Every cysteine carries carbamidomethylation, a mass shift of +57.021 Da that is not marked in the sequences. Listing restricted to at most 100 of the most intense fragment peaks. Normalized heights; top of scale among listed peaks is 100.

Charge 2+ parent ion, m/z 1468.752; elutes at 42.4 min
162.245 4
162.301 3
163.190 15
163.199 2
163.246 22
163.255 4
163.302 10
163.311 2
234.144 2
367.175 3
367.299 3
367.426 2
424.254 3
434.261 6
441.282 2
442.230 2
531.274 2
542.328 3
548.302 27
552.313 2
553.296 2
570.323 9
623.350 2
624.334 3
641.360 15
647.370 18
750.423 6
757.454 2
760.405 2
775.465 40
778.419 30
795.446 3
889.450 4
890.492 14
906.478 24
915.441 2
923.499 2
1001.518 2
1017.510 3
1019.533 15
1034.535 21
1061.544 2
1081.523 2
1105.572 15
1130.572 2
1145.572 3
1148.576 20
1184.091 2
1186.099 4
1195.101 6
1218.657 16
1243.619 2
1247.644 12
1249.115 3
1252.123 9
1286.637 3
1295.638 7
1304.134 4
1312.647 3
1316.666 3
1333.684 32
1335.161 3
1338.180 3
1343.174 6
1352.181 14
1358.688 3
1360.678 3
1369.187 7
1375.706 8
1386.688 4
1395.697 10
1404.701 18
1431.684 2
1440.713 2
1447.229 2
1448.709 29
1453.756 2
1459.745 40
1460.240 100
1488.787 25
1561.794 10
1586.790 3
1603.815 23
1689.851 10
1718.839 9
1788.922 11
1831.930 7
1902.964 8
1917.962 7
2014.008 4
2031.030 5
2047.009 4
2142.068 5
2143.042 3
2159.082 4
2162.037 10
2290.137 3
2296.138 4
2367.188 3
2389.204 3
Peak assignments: 234.144 [y2]; 424.254 [b4-17]; 434.261 [y4]; 441.282 [b4]; 442.230 [internal-ALQE]; 531.274 [y5-17]; 542.328 [a5]; 548.302 [y5]; 552.313 [b5-18]; 553.296 [b5-17]; 570.323 [b5]; 623.350 [b6-18]; 624.334 [b6-17]; 641.360 [b6]; 647.370 [y6]; 750.423 [a7]; 757.454 [y7-18]; 760.405 [b7-18]; 775.465 [y7]; 778.419 [b7]; 889.450 [b8-17]; 890.492 [y8]; 906.478 [b8]; 1001.518 [y9-18]; 1017.510 [b9-17]; 1019.533 [y9]; 1034.535 [b9]; 1081.523 [b19(2+)]; 1105.572 [b10]; 1130.572 [y10-18]; 1145.572 [b20(2+)]; 1148.576 [y10]; 1184.091 [y21(2+)]; 1186.099 [b21-18(2+)]; 1195.101 [b21(2+)]; 1218.657 [b11]; 1243.619 [b22-17(2+)]; 1247.644 [y11]; 1252.123 [b22(2+)]; 1286.637 [b23-18(2+)]; 1295.638 [b23(2+)]; 1304.134 [y23-17(2+)]; 1312.647 [y23(2+)]; 1316.666 [b12-17]; 1333.684 [b12]; 1343.174 [b24-18(2+)]; 1352.181 [b24(2+)]; 1358.688 [y12-17]; 1360.678 [y24-17(2+)]; 1369.187 [y24(2+)]; 1375.706 [y12]; 1386.688 [b25-18(2+)]; 1395.697 [b25(2+)]; 1404.701 [y25(2+)]; 1431.684 [b13-17]; 1448.709 [b13]; 1459.745 [parent-18(2+)]; 1460.240 [parent-17(2+)]; 1488.787 [y13]; 1561.794 [b14]; 1586.790 [y14-17]; 1603.815 [y14]; 1689.851 [b15]; 1718.839 [y15]; 1788.922 [b16]; 1831.930 [y16]; 1902.964 [y17]; 1917.962 [b17]; 2014.008 [y18-17]; 2031.030 [y18]; 2047.009 [b18]; 2142.068 [y19-17]; 2159.082 [y19]; 2162.037 [b19]; 2290.137 [b20]; 2296.138 [y20]; 2367.188 [y21]; 2389.204 [b21]
Suggested sequence: KALQEAHQQALDDLQVEEDKVNSLSK 0.99
Modified residues: none
Formula: C124H206N36O46
Calculated monoisotopic mass: 2935.4887 Da
Share of listed intensity explained: 89%
From protein: Myosin-6 (MYH6, P13533)
Location: 999-1024
Measured neutral mass: 2935.489 Da

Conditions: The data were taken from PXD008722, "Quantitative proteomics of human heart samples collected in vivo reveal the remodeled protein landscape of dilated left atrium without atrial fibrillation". Sample source (organism): Homo sapiens. Digestion: trypsin. These are HCD spectra acquired on Q Exactive.